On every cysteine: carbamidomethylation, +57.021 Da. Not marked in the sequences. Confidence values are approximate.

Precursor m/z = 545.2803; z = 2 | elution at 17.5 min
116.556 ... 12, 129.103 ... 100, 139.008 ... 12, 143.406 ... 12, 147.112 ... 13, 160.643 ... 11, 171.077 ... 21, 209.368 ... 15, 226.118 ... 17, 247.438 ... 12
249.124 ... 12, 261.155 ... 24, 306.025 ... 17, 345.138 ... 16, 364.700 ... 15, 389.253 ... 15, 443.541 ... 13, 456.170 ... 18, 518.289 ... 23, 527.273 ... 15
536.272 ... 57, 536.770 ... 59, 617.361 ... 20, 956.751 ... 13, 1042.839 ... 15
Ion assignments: 147.112 is y_1 +K, 261.155 is y_2 +N, 389.253 is y_3 +K, 518.289 is y_4 +E, 617.361 is y_5 +V, 345.138 is b_3 +QSE, 129.103 is y_1-H2O, 364.700 is y_6-NH3^2, 456.170 is b_4-NH3, 536.272 is parent-H2O^2, 536.770 is parent-NH3^2
Candidate: QSEQVEKNK
Reliability: 99%
Mods: none | Formula: C44H76N14O18 | Calculated monoisotopic mass: 1088.5462 Da | Bonds covered: 6 of 8 | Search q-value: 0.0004 | Protein match: Clathrin light chain B (CLTB, P09497) | Protein's organism: Homo sapiens | Observed mass: 1088.546 Da | Residues the ladder does not order: Q1-E3

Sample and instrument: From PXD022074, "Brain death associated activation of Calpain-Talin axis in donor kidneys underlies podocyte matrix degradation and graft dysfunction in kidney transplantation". The analysed material came from Homo sapiens. Protease for the digest: trypsin. The experiment used Q Exactive HF as its mass spectrometer.